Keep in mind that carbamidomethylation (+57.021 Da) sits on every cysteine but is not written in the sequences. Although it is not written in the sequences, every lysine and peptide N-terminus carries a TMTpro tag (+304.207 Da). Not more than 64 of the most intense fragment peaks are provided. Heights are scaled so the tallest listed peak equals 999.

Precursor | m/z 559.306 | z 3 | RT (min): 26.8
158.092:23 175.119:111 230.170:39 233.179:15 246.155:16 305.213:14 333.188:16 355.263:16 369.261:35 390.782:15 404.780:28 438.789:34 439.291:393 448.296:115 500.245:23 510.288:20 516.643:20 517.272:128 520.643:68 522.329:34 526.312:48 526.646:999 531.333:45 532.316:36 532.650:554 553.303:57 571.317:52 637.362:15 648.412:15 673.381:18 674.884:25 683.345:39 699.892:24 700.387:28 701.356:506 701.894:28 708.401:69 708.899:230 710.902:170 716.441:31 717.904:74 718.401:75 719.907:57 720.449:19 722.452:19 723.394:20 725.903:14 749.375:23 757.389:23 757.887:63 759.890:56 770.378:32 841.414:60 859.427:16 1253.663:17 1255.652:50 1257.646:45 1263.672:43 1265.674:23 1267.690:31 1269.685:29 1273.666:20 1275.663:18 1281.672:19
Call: KAS[Phospho]PSPSSAR
Estimated probability: 99%
Elemental formula: C56[13C]14H121N16[15N]4O24P
Intensity explained: 52%
Bond coverage: 7 of 9
Source protein: Coiled-coil domain-containing protein 177 (CCDC177, Q9NQR7)
Position in protein: 207-216
Protein's organism: Homo sapiens
Neutral mass: 1674.896 Da
Matched peaks:
- p-H3PO4+++, 526.646
- y7+, 701.356
- b3-H3PO4++, 439.291
- y5+, 517.272
- y1+, 175.119
- y9-H3PO4+, 841.414
- p-H2O+++, 553.303
- b5-H2O++, 571.317
- b5-H3PO4++, 531.333
- y7-H2O+, 683.345
- b1++, 369.261
- y8-H3PO4+, 770.378
- b2++, 404.780
- y5-NH3+, 500.245
- y1-NH3+, 158.092
- y2+, 246.155
- y3+, 333.188
- tag ion, 305.213

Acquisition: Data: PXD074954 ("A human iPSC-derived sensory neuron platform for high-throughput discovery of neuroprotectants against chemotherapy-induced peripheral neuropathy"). The sample comes from Homo sapiens. Conditions of this sample: run type: fraction series; extract: Fe-NTA phosphopeptide enrichment; fraction: 7. The protein sample was treated with trypsin for digestion. The measurements used Orbitrap Ascend as the mass spectrometer and HCD for fragmentation.